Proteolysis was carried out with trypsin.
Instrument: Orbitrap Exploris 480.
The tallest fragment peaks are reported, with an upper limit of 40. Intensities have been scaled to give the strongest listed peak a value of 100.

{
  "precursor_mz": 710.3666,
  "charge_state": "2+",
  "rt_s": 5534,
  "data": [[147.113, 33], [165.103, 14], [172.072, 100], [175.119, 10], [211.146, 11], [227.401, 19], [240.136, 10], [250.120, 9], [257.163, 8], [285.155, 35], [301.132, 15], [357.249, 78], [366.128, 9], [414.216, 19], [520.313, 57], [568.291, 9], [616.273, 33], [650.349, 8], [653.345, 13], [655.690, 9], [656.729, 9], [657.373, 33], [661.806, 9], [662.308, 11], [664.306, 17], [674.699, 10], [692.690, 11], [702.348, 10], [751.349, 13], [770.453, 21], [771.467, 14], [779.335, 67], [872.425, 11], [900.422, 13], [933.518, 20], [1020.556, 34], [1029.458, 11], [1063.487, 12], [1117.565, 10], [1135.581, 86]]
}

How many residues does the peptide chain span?
12 residues in total.

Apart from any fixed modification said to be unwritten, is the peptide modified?
No, there is none to report.

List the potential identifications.
NGIDSYLHYPIK [99%]

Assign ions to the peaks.
172.07 = b2; 1135.58 = y9; 357.25 = y3; 520.31 = y4; 285.16 = b3; 1020.56 = y8; 147.11 = y1; 657.37 = y5; 770.45 = y6; 933.52 = y7; 414.22 = int(YLH); 301.13 = int(HY); 653.35 = y11^2; 900.42 = b8; 1063.49 = b9; 211.15 = int(PI); 872.43 = a8; 1117.57 = y9-18; 568.29 = y9^2; 366.13 = int(DSY); 257.16 = a3

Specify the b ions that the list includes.
b2, b3, b8 and b9.

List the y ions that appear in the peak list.
y1, y3, y4, y5, y6, y7, y8, y9 and y11.

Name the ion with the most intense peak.
The m/z 172.072 peak is b2, meaning the first 2 residues (NG), charge 1+.